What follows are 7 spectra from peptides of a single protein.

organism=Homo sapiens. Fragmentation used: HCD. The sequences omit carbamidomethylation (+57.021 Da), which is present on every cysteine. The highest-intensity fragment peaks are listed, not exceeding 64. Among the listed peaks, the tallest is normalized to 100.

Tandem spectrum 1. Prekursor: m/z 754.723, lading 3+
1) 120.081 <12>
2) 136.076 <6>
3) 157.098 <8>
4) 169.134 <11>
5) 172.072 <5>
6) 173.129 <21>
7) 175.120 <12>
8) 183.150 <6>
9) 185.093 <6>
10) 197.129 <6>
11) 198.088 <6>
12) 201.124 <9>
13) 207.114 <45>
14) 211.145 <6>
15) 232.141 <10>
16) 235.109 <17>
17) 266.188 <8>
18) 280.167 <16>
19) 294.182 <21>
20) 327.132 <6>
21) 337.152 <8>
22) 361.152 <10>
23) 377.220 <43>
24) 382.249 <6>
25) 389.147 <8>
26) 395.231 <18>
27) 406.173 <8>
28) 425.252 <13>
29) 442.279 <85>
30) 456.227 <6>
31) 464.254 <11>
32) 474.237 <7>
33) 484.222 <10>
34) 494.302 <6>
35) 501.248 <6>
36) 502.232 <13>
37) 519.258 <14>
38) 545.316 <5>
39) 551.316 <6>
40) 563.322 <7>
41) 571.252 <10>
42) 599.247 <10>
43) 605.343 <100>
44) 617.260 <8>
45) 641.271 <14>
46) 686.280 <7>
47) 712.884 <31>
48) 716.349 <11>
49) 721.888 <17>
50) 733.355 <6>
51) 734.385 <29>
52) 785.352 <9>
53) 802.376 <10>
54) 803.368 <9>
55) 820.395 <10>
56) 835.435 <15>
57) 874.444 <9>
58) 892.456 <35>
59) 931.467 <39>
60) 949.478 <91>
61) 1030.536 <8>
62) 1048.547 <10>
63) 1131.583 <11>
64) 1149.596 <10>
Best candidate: SFGNLDVSPPVTVGGTEYPLGR
Reliability: 0.99
Fragment assignments: 120.081 imm(F) | 136.076 imm(Y) | 157.098 internal VG | 169.134 internal PV-CO | 172.072 internal GN | 173.129 internal VT-CO | 175.120 y1 | 183.150 internal PL-CO | 185.093 internal SP | 197.129 internal PV | 201.124 internal VT | 207.114 a2 | 211.145 internal PL | 232.141 y2 | 235.109 b2 | 294.182 internal PPV | 389.147 b4-NH3 | 395.231 internal PPVT | 406.173 b4 | 425.252 y4-NH3 | 442.279 y4 | 494.302 internal PPVTV | 501.248 b5-H2O | 502.232 b5-NH3 | 519.258 b5 | 605.343 y5 | 617.260 b6-NH3 | 712.884 y14-H2O²⁺ | 721.888 y14²⁺ | 733.355 b7 | 734.385 y6 | 802.376 b8-H2O | 803.368 b8-NH3 | 835.435 y7 | 874.444 y8-H2O | 892.456 y8 | 931.467 y9-H2O | 949.478 y9 | 1030.536 y10-H2O | 1048.547 y10 | 1131.583 y11-H2O | 1149.596 y11

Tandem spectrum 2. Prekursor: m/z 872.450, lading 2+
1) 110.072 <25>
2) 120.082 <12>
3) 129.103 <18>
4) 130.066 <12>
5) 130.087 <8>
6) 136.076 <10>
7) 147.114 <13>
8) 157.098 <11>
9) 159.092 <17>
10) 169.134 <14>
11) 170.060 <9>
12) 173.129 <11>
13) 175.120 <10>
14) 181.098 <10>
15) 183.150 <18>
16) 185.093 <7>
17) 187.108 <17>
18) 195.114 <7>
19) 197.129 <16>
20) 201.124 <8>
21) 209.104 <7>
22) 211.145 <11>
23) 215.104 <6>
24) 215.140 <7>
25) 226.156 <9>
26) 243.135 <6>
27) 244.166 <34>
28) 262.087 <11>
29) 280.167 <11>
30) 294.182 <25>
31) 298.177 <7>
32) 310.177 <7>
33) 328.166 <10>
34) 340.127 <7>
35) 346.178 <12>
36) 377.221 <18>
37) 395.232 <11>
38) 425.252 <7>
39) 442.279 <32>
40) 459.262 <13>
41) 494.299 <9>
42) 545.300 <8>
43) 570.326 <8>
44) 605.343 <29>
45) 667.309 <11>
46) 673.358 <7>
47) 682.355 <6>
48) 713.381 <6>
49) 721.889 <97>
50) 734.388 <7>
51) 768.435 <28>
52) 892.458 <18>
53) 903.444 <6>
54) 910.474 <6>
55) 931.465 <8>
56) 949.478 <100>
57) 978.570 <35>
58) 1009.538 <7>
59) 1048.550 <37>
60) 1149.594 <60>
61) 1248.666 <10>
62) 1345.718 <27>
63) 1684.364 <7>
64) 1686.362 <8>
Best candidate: DVSPPVTVGGTEYPLGR
Reliability: 0.99
Fragment assignments: 129.103 internal VG-CO | 136.076 imm(Y) | 157.098 internal VG | 169.134 internal PV-CO | 173.129 internal VT-CO | 175.120 y1 | 183.150 internal PL-CO | 185.093 internal SP | 187.108 a2 | 195.114 internal PP | 197.129 internal PV | 201.124 internal VT | 211.145 internal PL | 215.104 b2 | 280.167 internal PVT-H2O | 294.182 internal PPV | 298.177 internal PVT | 395.232 internal PPVT | 425.252 y4-NH3 | 442.279 y4 | 494.299 internal PPVTV | 605.343 y5 | 673.358 y13²⁺ | 713.381 y14-NH3²⁺ | 721.889 y14²⁺ | 734.388 y6 | 892.458 y8 | 931.465 y9-H2O | 949.478 y9 | 1048.550 y10 | 1149.594 y11 | 1248.666 y12 | 1345.718 y13

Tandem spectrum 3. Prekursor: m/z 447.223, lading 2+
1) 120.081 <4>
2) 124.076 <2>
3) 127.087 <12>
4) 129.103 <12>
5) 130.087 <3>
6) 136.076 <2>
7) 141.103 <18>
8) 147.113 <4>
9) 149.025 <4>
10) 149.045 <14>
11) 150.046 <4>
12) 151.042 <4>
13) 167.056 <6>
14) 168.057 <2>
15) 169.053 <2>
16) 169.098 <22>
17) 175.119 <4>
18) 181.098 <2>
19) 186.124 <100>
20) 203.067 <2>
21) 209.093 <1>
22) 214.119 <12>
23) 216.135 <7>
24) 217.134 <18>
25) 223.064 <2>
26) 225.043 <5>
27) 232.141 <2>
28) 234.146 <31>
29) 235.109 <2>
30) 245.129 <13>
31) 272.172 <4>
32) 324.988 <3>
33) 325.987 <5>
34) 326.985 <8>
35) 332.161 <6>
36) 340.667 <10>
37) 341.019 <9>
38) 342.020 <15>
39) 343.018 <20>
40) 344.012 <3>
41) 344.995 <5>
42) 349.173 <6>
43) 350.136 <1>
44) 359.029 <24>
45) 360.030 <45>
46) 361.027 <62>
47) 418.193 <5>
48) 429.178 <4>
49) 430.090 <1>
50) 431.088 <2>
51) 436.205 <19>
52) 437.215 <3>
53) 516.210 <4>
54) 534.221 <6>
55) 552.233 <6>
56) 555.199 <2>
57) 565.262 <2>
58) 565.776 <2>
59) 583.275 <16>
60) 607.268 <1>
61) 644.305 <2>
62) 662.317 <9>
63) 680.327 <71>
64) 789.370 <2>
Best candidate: NVPFSDSK
Reliability: 0.99
Fragment assignments: 120.081 imm(F) | 129.103 y1-H2O | 130.087 y1-NH3 | 147.113 y1 | 186.124 a2 | 203.067 internal SD | 214.119 b2 | 216.135 y2-H2O | 217.134 internal PF-CO | 234.146 y2 | 235.109 internal FS | 245.129 internal PF | 332.161 internal PFS | 340.667 y6²⁺ | 349.173 y3 | 350.136 internal FSD | 418.193 y4-H2O | 436.205 y4 | 534.221 internal PFSDS | 565.262 y5-H2O | 583.275 y5 | 662.317 y6-H2O | 680.327 y6

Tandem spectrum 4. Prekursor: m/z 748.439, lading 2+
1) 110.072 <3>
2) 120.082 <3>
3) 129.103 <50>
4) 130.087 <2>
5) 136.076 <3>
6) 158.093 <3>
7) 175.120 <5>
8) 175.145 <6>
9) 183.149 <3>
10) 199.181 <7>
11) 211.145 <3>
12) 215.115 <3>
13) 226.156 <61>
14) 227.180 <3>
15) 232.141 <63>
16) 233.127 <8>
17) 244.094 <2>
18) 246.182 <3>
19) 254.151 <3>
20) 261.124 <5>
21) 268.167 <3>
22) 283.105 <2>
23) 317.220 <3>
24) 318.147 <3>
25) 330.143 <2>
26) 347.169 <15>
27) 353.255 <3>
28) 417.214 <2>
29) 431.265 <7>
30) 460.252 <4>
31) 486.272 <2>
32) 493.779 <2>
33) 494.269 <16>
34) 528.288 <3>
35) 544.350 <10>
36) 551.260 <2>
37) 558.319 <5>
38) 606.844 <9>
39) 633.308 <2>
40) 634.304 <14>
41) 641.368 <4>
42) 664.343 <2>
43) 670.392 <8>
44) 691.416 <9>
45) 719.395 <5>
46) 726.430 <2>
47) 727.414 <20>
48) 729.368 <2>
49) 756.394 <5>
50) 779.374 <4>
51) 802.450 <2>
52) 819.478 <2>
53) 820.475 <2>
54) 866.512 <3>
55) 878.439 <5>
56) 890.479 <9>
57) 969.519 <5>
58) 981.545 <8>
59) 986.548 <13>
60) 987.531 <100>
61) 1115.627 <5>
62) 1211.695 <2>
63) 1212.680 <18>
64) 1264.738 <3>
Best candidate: LGIPKPYGPIIN(+0.98)GR
Reliability: 0.99
Fragment assignments: 136.076 imm(Y) | 158.093 y1-NH3 | 175.120 y1 | 183.149 internal IP-CO | 211.145 internal IP | 215.115 y2-NH3 | 226.156 internal PK | 232.141 y2 | 261.124 internal PY | 268.167 internal GIP | 318.147 internal PYG | 330.143 y3-NH3 | 347.169 y3 | 460.252 y4 | 486.272 internal PKPY | 494.269 y9²⁺ | 528.288 internal PYGPI | 558.319 y10²⁺ | 606.844 y11²⁺ | 641.368 internal PYGPII | 670.392 y6 | 727.414 y7 | 890.479 y8 | 987.531 y9 | 1115.627 y10 | 1212.680 y11 | 1264.738 b12

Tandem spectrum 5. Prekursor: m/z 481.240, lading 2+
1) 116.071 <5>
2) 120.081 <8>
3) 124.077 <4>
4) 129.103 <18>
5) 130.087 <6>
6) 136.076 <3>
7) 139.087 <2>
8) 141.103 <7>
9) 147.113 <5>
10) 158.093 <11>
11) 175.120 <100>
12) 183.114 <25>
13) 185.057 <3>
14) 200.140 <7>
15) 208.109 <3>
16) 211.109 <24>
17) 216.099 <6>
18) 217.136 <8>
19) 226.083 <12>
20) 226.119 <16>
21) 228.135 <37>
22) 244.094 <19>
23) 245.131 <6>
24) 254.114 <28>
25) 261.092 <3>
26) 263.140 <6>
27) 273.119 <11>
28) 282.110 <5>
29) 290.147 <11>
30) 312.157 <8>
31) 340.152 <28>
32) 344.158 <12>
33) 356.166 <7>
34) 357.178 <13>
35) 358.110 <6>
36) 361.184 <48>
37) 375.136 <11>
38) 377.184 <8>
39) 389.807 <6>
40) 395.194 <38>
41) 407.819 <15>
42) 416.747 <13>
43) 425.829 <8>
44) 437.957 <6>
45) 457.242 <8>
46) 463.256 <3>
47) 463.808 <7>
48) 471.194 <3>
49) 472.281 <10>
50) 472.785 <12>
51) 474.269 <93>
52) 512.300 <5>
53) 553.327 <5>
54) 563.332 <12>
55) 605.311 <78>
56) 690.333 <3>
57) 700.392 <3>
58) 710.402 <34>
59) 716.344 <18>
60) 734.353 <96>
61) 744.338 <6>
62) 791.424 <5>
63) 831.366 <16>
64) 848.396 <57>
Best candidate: INEMLADR
Reliability: 0.90
Fragment assignments: 158.093 y1-NH3 | 175.120 y1 | 200.140 a2 | 211.109 b2-NH3 | 216.099 internal NE-CO | 217.136 internal ML-CO | 226.083 internal NE-H2O | 228.135 b2 | 244.094 internal NE | 245.131 internal ML | 261.092 internal EM | 273.119 y2-NH3 | 290.147 y2 | 340.152 b3-NH3 | 344.158 y3-NH3 | 357.178 b3 | 361.184 y3 | 375.136 internal NEM | 457.242 y4-NH3 | 471.194 b4-NH3 | 474.269 y4 | 605.311 y5 | 716.344 y6-H2O | 734.353 y6 | 831.366 y7-NH3 | 848.396 y7

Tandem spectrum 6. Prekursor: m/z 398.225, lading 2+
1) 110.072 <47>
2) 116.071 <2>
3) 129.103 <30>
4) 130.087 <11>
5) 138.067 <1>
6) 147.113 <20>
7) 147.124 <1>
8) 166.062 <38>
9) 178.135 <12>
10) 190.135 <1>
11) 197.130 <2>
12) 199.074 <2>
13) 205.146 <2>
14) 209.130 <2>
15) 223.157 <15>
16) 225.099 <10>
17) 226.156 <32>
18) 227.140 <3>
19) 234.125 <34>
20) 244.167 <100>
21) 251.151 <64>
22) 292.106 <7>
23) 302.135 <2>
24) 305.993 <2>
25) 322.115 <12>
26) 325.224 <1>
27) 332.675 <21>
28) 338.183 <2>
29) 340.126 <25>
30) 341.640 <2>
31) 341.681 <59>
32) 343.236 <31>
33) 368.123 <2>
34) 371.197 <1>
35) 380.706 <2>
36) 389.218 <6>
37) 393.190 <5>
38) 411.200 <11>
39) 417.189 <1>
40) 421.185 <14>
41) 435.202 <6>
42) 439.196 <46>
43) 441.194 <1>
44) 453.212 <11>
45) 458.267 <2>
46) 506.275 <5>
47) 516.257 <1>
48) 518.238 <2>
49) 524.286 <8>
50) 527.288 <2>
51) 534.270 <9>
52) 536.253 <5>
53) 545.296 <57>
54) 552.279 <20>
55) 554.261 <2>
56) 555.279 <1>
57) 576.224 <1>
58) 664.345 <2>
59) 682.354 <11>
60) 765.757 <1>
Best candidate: IHSDVPK
Reliability: 0.90
Fragment assignments: 110.072 imm(H) | 129.103 y1-H2O | 130.087 y1-NH3 | 147.113 y1 | 197.130 internal VP | 223.157 a2 | 225.099 internal HS | 226.156 y2-H2O | 227.140 y2-NH3 | 244.167 y2 | 251.151 b2 | 302.135 internal SDV | 322.115 internal HSD-H2O | 325.224 y3-H2O | 332.675 y6-H2O²⁺ | 338.183 b3 | 340.126 internal HSD | 341.681 y6²⁺ | 343.236 y3 | 389.218 precursor-H2O²⁺ | 435.202 b4-H2O | 439.196 internal HSDV | 453.212 b4 | 458.267 y4 | 524.286 a5 | 527.288 y5-H2O | 534.270 b5-H2O | 545.296 y5 | 552.279 b5 | 664.345 y6-H2O | 682.354 y6

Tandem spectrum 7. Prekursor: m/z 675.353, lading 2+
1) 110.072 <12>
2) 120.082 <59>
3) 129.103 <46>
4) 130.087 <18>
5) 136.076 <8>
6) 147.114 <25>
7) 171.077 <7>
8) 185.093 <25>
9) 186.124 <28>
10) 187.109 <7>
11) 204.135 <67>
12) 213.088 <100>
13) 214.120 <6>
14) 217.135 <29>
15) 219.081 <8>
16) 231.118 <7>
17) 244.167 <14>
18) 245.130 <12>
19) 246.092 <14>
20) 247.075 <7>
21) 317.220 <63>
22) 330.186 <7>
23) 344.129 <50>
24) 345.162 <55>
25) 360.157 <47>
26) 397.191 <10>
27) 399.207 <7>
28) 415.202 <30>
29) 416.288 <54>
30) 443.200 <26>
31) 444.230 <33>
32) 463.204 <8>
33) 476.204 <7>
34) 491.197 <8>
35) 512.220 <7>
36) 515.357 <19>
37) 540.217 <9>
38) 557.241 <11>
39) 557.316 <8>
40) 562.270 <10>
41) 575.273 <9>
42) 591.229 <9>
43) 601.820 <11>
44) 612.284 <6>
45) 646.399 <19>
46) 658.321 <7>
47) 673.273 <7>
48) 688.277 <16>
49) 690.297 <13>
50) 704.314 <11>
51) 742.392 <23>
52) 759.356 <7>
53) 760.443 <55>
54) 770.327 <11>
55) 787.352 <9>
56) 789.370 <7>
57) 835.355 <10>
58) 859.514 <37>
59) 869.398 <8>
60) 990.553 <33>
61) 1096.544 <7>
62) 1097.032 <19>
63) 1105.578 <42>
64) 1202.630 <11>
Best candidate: FPDMVNMVVLGK
Reliability: 0.99
Fragment assignments: 120.082 imm(F) | 129.103 y1-H2O | 130.087 y1-NH3 | 147.114 y1 | 185.093 internal PD-CO | 186.124 y2-H2O | 187.109 y2-NH3 | 204.135 y2 | 213.088 internal PD | 214.120 internal VN | 217.135 a2 | 219.081 internal DM-CO | 231.118 internal MV | 245.130 b2 | 246.092 internal NM | 247.075 internal DM | 317.220 y3 | 330.186 internal MVV | 344.129 internal PDM | 345.162 internal MVN | 360.157 b3 | 416.288 y4 | 443.200 internal PDMV | 444.230 internal VNMV | 463.204 a4 | 476.204 internal MVNM | 491.197 b4 | 515.357 y5 | 557.241 internal PDMVN | 601.820 y11²⁺ | 646.399 y6 | 704.314 b6 | 760.443 y7 | 835.355 b7 | 859.514 y8 | 990.553 y9 | 1105.578 y10 | 1202.630 y11

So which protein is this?
Protein-arginine deiminase type-1 (PADI1, Q9ULC6).

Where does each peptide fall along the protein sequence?
IHSDVPK (29-35), NVPFSDSK (202-209), SFGNLDVSPPVTVGGTEYPLGR (408-429), DVSPPVTVGGTEYPLGR (413-429), INEMLADR (527-534), FPDMVNMVVLGK (583-594), LGIPKPYGPIINGR (596-609).

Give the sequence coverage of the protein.
11% coverage, from 71 of 663 residues.